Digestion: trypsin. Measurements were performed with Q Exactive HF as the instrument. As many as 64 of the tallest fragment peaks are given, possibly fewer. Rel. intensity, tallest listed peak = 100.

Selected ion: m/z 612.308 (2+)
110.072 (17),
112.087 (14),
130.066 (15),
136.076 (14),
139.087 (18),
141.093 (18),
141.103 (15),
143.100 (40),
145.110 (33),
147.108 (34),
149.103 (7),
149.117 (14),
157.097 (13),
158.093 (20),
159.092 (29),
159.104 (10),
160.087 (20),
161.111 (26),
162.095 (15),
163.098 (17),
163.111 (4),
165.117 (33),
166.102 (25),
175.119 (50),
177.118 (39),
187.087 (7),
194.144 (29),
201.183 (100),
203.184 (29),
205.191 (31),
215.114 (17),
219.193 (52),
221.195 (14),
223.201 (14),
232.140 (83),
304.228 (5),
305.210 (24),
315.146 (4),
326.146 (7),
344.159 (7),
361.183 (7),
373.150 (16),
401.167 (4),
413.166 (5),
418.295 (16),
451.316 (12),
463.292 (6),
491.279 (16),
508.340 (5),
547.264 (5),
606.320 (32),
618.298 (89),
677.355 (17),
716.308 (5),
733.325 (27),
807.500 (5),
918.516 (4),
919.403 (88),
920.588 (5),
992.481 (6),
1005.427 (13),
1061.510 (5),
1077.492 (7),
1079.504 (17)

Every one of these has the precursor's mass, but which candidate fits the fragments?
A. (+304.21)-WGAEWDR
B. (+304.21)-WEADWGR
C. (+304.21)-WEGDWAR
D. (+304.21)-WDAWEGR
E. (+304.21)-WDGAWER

(+304.21)-WDAWEGR, choice D. Match counts for b and y ions: 2 for A, 4 for B, 4 for C, 9 for D and 4 for E.

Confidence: confident
Peak identities: [(175.119, "y1+"), (232.140, "y2+"), (361.183, "y3+"), (547.264, "y4+"), (618.298, "y5+"), (733.325, "y6+"), (606.320, "b2+"), (677.355, "b3+"), (992.481, "b5+"), (158.093, "y1-NH3+"), (215.114, "y2-NH3+"), (344.159, "y3-NH3+"), (716.308, "y6-NH3+"), (463.292, "a1+"), (373.150, "int DAW"), (112.087, "imm(R-NH3)"), (159.092, "imm(W)"), (305.210, "intact tag")]